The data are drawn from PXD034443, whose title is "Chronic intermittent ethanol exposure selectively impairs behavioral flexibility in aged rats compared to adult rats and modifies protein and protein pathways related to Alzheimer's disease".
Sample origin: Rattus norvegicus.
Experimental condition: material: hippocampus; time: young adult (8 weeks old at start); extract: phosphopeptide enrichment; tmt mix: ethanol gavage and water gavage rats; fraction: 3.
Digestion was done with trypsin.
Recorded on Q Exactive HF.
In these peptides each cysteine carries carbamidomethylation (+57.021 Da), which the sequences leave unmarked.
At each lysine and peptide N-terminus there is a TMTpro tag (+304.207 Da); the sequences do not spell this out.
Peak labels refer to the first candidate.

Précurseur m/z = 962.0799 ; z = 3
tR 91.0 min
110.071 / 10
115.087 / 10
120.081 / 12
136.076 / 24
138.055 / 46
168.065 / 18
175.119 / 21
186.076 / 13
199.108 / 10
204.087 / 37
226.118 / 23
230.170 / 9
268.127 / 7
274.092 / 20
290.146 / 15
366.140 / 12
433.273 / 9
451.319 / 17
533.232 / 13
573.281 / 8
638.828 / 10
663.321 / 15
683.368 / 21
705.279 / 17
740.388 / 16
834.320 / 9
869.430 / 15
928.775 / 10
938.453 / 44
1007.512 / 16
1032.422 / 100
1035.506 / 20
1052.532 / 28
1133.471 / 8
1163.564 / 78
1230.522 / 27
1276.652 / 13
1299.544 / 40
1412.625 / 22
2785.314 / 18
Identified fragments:
175.119 y1
290.146 y2
533.232 y4
705.279 y6
834.320 y7
1032.422 y9
1230.522 y11
433.273 b1
683.368 b3
740.388 b4
869.430 b5
1299.544 y12-H3PO4
1412.625 y13-H3PO4
938.453 b6-H3PO4
1035.506 b7-H3PO4
1163.564 b8-H3PO4
1276.652 b9-H3PO4
199.108 PT internal
226.118 PQ internal
136.076 Y immonium
Sequence: QSYGES[+79.9663]PQLLS[+79.9663]PTPTEGDQDDR [very strong, 99%]
Modifications: phosphorylation on S6 and phosphorylation on S11
Precursor error: +0.2 ppm
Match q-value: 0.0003
Observed mass: 2883.218 Da
Order not fixed by the main ion series: S2-Y3, S6-S11, P12-T13, P14-T15, G17-D18, Q19-D20